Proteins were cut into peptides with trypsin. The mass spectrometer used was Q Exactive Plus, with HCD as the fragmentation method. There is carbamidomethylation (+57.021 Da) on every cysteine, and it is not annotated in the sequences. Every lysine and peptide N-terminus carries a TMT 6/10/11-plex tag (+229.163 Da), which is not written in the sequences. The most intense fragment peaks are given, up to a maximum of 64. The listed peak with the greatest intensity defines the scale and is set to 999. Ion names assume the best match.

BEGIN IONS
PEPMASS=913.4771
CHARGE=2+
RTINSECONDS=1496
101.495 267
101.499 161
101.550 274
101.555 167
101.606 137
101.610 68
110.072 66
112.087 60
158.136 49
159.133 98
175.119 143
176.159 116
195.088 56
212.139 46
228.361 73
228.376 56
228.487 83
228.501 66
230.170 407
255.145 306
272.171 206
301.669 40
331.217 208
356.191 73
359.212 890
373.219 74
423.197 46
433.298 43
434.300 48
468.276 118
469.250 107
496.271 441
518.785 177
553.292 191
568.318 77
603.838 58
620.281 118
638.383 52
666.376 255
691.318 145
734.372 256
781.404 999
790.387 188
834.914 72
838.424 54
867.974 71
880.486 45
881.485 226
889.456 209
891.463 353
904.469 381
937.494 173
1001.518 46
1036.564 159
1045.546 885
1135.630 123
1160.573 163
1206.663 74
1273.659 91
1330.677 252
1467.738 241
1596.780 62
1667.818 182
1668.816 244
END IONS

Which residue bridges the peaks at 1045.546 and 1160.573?
The observed gap, 115.027, agrees with the residue mass of aspartate (D), 115.027.

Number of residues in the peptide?
Residue count: 15.

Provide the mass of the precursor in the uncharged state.
1824.940 Da, the result of (m/z minus 1.00728) times 2.

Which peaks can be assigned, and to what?
imm H = 110.072, imm R-17 = 112.087, y1 = 175.119, int(HG) = 195.088, intact tag = 230.170, y2-17 = 255.145, y2 = 272.171, a1 = 331.217, y3-17 = 356.191, b1 = 359.212, y3 = 373.219, int(HGLD) = 423.197, a2 = 468.276, b7^2 = 469.250, b2 = 496.271, b8^2 = 518.785, b3 = 553.292, b9^2 = 568.318, b10^2 = 603.838, y5 = 620.281, a4 = 638.383, b4 = 666.376, y6 = 691.318, y14^2 = 734.372, b5 = 781.404, y7 = 790.387, b6 = 838.424, y8 = 889.456, precursor-18^2 = 904.469, b7 = 937.494, b8 = 1036.564, y10 = 1045.546, b9 = 1135.630, y11 = 1160.573, b10 = 1206.663, y12 = 1273.659, y13 = 1330.677, y14 = 1467.738

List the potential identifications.
1. EHGLDGVVVASCTPR (99%)